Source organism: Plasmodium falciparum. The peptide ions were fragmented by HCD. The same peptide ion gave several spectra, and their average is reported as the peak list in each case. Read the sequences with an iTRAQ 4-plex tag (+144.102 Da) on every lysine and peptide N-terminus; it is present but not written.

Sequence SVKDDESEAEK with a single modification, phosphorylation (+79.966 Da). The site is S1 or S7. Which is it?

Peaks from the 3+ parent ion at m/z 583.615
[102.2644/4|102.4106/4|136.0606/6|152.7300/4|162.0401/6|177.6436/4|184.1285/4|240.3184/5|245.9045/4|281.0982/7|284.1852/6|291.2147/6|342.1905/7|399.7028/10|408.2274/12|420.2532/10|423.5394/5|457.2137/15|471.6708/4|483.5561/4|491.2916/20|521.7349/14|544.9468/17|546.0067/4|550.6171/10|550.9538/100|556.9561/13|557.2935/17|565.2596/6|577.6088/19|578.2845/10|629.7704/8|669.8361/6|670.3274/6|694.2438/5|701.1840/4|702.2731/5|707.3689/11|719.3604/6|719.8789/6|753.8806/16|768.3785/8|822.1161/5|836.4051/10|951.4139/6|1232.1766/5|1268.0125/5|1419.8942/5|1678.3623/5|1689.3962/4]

Site = S1; peptide = S[Phospho]VKDDESEAEK. The evidence from b5²⁺ at 457.2137, b6²⁺ at 521.7349 and y5 at 707.3689 fits S1 and not S7.

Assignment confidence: firm
Ions assigned: 291.2147 = y1 +K, 420.2532 = y2 +E, 491.2916 = y3 +A, 707.3689 = y5 +SE, 836.4051 = y6 +E, 951.4139 = y7 +D, 669.8361 = y9²⁺ +KD, 719.3604 = y10²⁺ +V, 342.1905 = b3²⁺ +S[Phospho]VK, 399.7028 = b4²⁺ +D, 457.2137 = b5²⁺ +D, 521.7349 = b6²⁺ +E, 565.2596 = b7²⁺ +S, 629.7704 = b8²⁺ +E, 408.2274 = b5-H3PO4²⁺, 550.9538 = p-H3PO4³⁺, 577.6088 = p-H2O³⁺, 670.3274 = y9²⁺ 13C